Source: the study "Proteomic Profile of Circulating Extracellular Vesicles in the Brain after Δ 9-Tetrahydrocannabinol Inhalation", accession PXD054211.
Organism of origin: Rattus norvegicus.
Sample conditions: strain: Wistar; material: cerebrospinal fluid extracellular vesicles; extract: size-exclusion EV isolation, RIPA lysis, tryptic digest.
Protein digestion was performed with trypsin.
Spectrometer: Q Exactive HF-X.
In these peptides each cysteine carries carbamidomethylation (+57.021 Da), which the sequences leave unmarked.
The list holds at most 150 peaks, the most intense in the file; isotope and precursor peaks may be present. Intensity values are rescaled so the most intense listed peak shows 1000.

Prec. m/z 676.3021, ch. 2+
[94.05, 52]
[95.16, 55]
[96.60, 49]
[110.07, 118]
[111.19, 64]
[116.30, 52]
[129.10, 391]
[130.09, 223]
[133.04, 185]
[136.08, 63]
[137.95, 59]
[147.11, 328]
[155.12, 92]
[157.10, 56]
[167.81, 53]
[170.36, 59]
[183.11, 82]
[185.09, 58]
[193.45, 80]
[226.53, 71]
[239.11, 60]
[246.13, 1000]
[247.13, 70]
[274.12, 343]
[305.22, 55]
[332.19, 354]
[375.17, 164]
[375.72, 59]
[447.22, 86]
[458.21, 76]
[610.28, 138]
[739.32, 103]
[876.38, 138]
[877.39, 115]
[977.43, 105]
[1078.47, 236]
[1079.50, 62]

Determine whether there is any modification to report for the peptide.
Modifications to report: none.

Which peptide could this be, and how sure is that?
CLTTHEYDGQK, probability 99%

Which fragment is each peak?
147.11  y1
332.19  y3
447.22  y4
610.28  y5
739.32  y6
876.38  y7
977.43  y8
1078.47  y9
274.12  b2
375.17  b3
129.10  y1-H2O
130.09  y1-NH3
458.21  b4-H2O
133.04  a1
246.13  a2
239.11  int. TH
110.07  imm H
136.08  imm Y
247.13  a2+i
877.39  y7+i

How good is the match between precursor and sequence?
The calculated m/z comes out at 676.3010, for an error of +1.7 ppm.